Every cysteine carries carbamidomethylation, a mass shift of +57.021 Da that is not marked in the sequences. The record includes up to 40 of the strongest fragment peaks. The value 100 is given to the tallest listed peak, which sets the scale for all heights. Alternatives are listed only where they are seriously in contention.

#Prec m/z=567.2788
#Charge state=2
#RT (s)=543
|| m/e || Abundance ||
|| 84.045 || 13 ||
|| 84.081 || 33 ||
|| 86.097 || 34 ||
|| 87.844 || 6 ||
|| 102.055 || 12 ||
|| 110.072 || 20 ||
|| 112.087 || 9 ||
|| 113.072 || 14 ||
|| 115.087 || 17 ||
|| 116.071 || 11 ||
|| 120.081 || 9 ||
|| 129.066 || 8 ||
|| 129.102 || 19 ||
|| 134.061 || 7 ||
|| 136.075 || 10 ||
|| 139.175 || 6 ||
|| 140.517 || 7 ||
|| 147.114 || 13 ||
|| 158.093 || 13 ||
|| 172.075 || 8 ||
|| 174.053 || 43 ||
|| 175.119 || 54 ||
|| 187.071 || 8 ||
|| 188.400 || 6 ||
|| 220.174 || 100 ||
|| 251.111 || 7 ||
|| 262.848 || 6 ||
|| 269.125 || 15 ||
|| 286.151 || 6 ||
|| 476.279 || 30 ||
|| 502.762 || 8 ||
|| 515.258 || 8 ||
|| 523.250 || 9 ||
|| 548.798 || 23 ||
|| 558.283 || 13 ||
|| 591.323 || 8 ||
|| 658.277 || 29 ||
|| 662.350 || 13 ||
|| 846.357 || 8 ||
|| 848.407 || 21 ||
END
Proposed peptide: ERGEADTSLR [near certain]
Formula: C44H76N16O19 | Backbone bonds with an ion: 6 of 9 | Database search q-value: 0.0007 | Species: Saccharomyces cerevisiae | Order taken from the database: G3-E4, A5-D6, T7-S8
Fragment assignments: {"Imm-E-H2O": 84.045, "Imm-L/I": 86.097, "a1": 102.055, "Imm-R-NH3": 112.087, "y1-NH3": 158.093, "y1": 175.119, "b2-NH3": 269.125, "b2": 286.151, "y4": 476.279, "y9^2+": 502.762, "p-H2O^2+": 558.283, "b6": 658.277, "y6": 662.350, "b8": 846.357, "y8": 848.407}

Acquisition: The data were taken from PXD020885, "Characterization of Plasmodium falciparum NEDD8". The sample analysed here came from Saccharomyces cerevisiae. Protease: trypsin. For these measurements the instrument was Q Exactive HF and fragmentation was done by HCD.